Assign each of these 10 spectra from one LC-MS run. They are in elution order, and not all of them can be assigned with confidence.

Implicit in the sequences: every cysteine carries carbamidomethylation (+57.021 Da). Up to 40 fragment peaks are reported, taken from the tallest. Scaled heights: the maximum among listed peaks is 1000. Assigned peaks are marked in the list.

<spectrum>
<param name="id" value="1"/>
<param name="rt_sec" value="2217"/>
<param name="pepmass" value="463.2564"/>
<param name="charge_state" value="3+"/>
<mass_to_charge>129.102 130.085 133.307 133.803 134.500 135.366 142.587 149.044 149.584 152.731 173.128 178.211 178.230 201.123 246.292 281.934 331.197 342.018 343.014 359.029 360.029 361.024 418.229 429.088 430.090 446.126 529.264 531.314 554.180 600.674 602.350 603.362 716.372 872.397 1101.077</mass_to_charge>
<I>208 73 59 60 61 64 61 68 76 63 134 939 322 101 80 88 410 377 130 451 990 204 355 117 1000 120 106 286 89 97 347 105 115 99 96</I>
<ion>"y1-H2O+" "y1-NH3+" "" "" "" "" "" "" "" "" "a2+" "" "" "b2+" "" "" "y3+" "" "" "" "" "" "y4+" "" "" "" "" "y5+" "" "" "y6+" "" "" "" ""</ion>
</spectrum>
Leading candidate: VTK(+114.04)AGGSAALSPSK [0.90]
Bond coverage: 5 of 13
Species: Homo sapiens
Stretches of unproven order: V1-T2, K3-A8, P12-K14

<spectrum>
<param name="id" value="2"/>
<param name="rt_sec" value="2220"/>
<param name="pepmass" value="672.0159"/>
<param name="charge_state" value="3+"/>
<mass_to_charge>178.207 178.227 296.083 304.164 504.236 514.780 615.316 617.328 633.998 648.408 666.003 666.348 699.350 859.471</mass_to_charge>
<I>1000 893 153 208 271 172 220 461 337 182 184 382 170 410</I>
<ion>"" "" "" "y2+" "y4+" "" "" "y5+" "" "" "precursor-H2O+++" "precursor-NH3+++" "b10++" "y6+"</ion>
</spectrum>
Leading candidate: RKEEEVQQQK(+114.04)LAEER [0.85]; else none of these [0.15]
Bond coverage: 4 of 14
Species: Homo sapiens
Stretches of unproven order: R1-Q9, A12-E13, E14-R15

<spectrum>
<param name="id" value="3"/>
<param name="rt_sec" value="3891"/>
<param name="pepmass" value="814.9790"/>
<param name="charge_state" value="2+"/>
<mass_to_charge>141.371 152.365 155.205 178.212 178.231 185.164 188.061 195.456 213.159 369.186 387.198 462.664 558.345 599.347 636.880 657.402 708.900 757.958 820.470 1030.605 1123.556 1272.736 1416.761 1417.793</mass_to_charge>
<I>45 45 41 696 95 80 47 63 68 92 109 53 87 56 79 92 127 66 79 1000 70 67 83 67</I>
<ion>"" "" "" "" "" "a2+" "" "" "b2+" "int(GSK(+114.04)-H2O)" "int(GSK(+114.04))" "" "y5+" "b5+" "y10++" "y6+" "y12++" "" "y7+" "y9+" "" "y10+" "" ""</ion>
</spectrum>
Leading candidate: IVGSK(+114.04)PLYVALAQR [0.90]
Bond coverage: 6 of 13
Species: Homo sapiens
Stretches of unproven order: I1-V2, G3-S4, P6-L7, A10-R14

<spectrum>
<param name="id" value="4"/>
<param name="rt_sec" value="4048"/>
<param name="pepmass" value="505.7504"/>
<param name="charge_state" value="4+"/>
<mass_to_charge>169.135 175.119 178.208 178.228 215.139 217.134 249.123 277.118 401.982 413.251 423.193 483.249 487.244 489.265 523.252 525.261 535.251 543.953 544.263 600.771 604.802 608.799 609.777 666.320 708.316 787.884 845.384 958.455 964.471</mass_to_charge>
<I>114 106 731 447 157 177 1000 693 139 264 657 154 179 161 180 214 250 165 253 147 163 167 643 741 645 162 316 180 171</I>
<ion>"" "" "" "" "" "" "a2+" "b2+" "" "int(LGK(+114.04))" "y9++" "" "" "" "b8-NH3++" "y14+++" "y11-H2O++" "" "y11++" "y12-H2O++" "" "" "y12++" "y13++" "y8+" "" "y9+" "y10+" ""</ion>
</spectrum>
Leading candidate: FELGK(+114.04)LMELHGEGSSSGK [0.90]
Bond coverage: 8 of 17
Species: Homo sapiens
Stretches of unproven order: F1-E2, L3-G4, G11-K18

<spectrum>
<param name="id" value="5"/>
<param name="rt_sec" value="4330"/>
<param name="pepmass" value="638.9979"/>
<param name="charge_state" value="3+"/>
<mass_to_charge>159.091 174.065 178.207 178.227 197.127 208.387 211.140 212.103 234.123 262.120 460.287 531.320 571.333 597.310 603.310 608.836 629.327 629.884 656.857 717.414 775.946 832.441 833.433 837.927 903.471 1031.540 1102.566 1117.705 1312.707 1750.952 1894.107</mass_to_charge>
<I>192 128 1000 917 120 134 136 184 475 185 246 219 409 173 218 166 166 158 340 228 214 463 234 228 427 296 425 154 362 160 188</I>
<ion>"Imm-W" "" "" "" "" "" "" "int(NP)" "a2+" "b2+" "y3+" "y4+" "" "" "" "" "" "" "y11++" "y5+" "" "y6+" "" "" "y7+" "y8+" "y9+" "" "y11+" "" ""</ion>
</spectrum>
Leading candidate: NFINNPLAQADWAAK(+114.04)K [0.98]
Bond coverage: 9 of 15
Species: Homo sapiens
Stretches of unproven order: N1-F2, I3-N5, P6-L7, A14-K16

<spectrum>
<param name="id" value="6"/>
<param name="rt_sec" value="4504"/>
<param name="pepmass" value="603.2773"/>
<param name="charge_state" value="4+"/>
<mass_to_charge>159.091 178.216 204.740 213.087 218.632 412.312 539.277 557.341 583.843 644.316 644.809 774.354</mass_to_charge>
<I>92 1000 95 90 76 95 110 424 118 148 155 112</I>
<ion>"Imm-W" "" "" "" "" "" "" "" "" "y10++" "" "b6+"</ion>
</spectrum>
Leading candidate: DK(+114.04)DGLMYWYQLDQDHNVR [0.45]; else none of these [0.55]

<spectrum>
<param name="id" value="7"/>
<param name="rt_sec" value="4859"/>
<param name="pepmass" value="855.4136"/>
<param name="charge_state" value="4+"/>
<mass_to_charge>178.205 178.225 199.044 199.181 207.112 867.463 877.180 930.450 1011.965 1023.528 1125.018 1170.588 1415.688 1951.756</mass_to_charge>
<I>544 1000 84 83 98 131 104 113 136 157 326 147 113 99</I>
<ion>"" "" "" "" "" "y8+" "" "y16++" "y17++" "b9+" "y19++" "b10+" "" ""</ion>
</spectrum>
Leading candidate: ITHSPLTICFPEYTGANK(+114.04)YDEAASYIQSK [0.60]; else none of these [0.40]

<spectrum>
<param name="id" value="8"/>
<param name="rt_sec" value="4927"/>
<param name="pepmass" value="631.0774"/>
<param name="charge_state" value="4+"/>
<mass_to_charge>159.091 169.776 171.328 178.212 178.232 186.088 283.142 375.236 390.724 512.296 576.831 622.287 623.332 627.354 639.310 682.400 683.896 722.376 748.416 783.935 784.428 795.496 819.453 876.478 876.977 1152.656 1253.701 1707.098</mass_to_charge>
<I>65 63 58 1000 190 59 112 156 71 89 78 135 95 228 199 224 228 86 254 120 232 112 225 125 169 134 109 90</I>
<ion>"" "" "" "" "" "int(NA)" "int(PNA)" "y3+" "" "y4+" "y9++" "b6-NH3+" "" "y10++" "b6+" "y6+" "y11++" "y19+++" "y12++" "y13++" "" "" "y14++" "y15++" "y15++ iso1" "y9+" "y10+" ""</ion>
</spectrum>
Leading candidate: QDLPNAMNAAEITDK(+114.04)LGLHSLR [0.99]
Bond coverage: 12 of 21
Stretches of unproven order: Q1-L3, P4-A6, D14-L16, G17-L18, S20-R22

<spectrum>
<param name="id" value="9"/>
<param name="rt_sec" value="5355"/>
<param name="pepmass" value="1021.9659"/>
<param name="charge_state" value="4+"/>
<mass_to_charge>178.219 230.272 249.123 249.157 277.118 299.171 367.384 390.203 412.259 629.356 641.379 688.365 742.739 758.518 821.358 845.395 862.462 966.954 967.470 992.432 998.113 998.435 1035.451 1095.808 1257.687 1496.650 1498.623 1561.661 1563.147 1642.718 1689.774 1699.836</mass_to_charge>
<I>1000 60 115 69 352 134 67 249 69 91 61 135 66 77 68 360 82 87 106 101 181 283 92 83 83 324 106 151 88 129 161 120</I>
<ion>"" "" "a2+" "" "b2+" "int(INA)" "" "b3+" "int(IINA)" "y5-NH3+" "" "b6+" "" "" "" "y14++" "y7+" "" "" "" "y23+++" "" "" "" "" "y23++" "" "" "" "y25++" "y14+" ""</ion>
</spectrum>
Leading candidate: FEIINAIYEPTEEECEWK(+114.04)PDEEDEISEELKEK [0.60]; else none of these [0.40]

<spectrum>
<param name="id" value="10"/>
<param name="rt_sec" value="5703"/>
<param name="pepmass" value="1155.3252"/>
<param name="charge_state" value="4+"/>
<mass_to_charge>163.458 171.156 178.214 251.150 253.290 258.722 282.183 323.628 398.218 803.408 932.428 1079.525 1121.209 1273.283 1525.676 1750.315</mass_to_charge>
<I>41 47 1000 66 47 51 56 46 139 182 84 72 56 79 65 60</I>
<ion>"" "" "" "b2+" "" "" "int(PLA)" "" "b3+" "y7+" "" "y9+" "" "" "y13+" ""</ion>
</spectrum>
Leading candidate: IHFPLATYAPVISAEK(+114.04)AYHEQLSVAEITNACFEPANQM(+15.99)VK [0.60]; else none of these [0.40]

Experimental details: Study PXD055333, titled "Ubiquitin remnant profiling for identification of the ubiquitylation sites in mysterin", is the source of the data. The analysed material came from Homo sapiens. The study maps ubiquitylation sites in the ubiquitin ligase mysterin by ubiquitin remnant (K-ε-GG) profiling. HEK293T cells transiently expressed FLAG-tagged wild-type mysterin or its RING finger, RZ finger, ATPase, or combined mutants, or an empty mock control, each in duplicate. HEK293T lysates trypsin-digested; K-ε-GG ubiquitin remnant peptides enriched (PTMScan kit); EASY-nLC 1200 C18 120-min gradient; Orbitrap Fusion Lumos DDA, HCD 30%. Conditions of this sample: strain: HEK293T; material: cells; extract: K-ε-GG ubiquitin remnant peptide enrichment. The protease used was trypsin. Instrument: Orbitrap Fusion Lumos, HCD.